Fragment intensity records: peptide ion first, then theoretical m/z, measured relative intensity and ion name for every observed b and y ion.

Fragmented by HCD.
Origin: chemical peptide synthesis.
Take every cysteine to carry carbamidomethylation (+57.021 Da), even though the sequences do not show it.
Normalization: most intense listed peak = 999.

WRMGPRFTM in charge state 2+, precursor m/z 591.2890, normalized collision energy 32
150.058 200 y(1)
251.106 200 y(2)
343.188 200 b(2)
392.705 400 b(6)^2
498.249 200 y(8)^2
516.763 200 b(8)^2
708.350 599 y(6)
839.390 999 y(7)

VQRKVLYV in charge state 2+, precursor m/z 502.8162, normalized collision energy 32
118.086 130 y(1)
228.134 90 b(2)
281.150 739 y(2)
306.203 100 b(5)^2
362.745 280 b(6)^2
384.235 90 b(3)
394.234 20 y(3)
444.277 430 b(7)^2
453.282 460 y(7)^2
512.330 230 b(4)
611.399 539 b(5)
621.397 30 y(5)
724.483 999 b(6)
777.498 100 y(6)
887.546 190 b(7)
905.557 180 y(7)

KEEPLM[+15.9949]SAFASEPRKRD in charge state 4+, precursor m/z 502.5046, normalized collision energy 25
299.166 30 b(5)^2
336.201 90 y(5)^2
369.196 60 y(9)^3
372.683 270 b(6)^2
387.187 80 b(3)
392.876 20 y(10)^3
416.199 70 b(7)^2
421.886 20 y(11)^3
444.238 60 y(7)^2
451.718 30 b(8)^2
470.898 110 y(12)^3
479.757 230 y(8)^2
484.240 130 b(4)
525.252 10 b(9)^2
540.944 50 y(14)^3
553.291 999 y(9)^2
588.810 180 y(10)^2
597.324 350 b(5)
632.326 869 y(11)^2
705.843 160 y(12)^2
744.360 40 b(6)
831.392 50 b(7)
902.429 30 b(8)